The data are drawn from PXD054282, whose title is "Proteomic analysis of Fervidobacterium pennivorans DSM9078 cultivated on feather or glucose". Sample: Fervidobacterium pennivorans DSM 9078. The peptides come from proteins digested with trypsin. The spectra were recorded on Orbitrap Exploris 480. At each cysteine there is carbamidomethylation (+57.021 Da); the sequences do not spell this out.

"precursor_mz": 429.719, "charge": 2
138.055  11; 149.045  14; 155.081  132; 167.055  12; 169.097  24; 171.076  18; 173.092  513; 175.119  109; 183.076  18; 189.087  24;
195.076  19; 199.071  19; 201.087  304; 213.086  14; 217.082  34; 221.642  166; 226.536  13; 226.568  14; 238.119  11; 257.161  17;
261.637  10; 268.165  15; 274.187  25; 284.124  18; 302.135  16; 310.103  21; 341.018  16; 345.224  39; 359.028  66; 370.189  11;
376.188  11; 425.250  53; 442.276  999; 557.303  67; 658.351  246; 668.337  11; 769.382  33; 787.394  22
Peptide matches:
  AETDPAVR - firm
Modified residues: none | Theoretical neutral mass: 857.4243 Da | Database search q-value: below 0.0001 | Protein: ABC-type dipeptide transport system, periplasmic component (Ferpe_0761, H9UBI5) | Residues: 554-561 | Neutral mass: 857.423 Da | Peptide ends: one end was not made by the enzyme | Order not fixed by the main ion series: none
Ion assignments:
169.097 internal-PA
173.092 a2
175.119 y1
183.076 b2-H2O
189.087 internal-TD-CO
199.071 internal-TD-H2O
201.087 b2
213.086 internal-DP
217.082 internal-TD
221.642 y4^2
257.161 y2-NH3
268.165 internal-PAV
274.187 y2
284.124 b3-H2O
302.135 b3
345.224 y3
425.250 y4-NH3
442.276 y4
557.303 y5
658.351 y6
769.382 y7-H2O
787.394 y7